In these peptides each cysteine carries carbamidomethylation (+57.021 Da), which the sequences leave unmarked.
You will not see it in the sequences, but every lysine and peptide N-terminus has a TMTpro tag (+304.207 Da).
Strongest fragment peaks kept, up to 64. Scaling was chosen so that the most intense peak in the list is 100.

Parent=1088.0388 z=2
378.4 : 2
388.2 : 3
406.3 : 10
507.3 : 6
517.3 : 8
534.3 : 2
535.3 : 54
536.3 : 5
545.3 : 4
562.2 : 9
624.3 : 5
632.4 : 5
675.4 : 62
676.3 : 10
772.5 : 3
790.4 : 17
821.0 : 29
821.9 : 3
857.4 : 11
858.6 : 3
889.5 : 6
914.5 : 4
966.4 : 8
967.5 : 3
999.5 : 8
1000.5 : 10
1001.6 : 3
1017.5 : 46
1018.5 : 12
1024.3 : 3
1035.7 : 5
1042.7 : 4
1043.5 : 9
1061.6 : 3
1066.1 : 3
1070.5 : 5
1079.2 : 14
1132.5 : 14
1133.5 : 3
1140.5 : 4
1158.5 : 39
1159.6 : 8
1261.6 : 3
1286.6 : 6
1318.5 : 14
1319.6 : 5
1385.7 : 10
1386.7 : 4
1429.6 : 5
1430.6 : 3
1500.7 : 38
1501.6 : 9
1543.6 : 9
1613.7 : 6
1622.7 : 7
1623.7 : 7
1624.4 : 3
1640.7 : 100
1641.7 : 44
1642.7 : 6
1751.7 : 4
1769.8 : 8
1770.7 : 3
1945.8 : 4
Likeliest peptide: TEPPQGEDQVDICNLR
Estimated probability: 99%
Elemental formula: C84[13C]7H148N24[15N]2O33S; Matched intensity: 91%; Residues whose order the peaks leave open: P4-Q5, C13-R16
Fragment matches: 562.2 y4, 675.4 y5, 790.4 y6, 889.5 y7, 1017.5 y8, 1132.5 y9, 1261.6 y10, 1318.5 y11, 1543.6 y13, 1640.7 y14, 821.0 y14++, 1769.8 y15, 406.3 b1, 535.3 b2, 632.4 b3, 857.4 b5, 914.5 b6, 1043.5 b7, 1158.5 b8, 1286.6 b9, 1385.7 b10, 1500.7 b11, 1613.7 b12, 545.3 y4-NH3, 999.5 y8-H2O, 1000.5 y8-NH3, 1429.6 y12-NH3, 1622.7 y14-H2O, 1751.7 y15-H2O, 517.3 b2-H2O, 1140.5 b8-H2O, 378.4 a1, 507.3 a2, 1079.2 prec-H2O++, 536.3 b2 isotope, 676.3 y5 isotope, 858.6 b5 isotope, 1001.6 y8-NH3 isotope, 1018.5 y8 isotope, 1133.5 y9 isotope, 1159.6 b8 isotope, 1319.6 y11 isotope, 1386.7 b10 isotope, 1430.6 y12-NH3 isotope, 1501.6 b11 isotope, 1641.7 y14 isotope, 1770.7 y15 isotope

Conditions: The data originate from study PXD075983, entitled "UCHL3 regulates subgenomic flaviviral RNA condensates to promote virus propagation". Origin (species): Homo sapiens. Sample conditions: strain: HEK293; material: streptavidin pulldown of cell lysate; extract: biotinylated proteins (BASU proximity labelling, streptavidin enrichment); mixed conditions: ZIKV sfRNA-BoxB or control RNA motif, Zika virus or mock infection. Peptides were produced with trypsin as the protease. Tandem mass spectra were obtained on Q Exactive HF by means of CID fragmentation. MS2 resolution: low (0.5 m/z tolerance).